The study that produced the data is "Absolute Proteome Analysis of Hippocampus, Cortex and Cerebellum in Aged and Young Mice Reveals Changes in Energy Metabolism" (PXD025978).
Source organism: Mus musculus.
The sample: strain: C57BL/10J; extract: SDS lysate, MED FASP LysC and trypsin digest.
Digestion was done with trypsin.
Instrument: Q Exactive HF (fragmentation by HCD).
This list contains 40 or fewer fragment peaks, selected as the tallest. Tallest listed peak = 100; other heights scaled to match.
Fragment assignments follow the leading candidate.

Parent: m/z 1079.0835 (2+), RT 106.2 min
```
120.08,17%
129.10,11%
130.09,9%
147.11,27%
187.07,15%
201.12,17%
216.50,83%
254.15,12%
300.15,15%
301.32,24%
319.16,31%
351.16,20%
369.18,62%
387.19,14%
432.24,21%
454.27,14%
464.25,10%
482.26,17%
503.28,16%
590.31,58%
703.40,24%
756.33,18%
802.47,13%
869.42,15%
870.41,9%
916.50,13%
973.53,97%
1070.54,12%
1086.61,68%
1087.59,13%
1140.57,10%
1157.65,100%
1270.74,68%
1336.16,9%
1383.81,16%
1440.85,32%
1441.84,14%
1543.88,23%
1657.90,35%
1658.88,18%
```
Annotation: y_12 1157.65; y_10 973.53; y_13 1270.74; y_11 1086.61; b_4-H2O 369.18; y_6 590.31; y_17 1657.90; y_15 1440.85; y_3 319.16; y_1 147.11; y_7 703.40; y_4 432.24; b_8-H2O 756.33; int(IS) 201.12; b_5-H2O 482.26; y_5 503.28; y_14 1383.81; b_2 187.07; b_3 300.15; b_9-H2O 869.42; b_4 387.19; y_8 802.47; y_1-H2O 129.10; b_9-NH3 870.41; y_1-NH3 130.09
Candidate: EGISINCGLLALGNVISALGDK, 0.99
Modifications: none
Chemical formula: C93H161N25O31S
Monoisotopic mass: 2156.1511 Da
Mass error: +0.6 ppm
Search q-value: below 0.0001
Source protein: Kinesin-like protein KIF21A (Kif21a, Q9QXL2)
Residues whose order the peaks leave open: E1-G2, N6-C7, G13-N14, G20-D21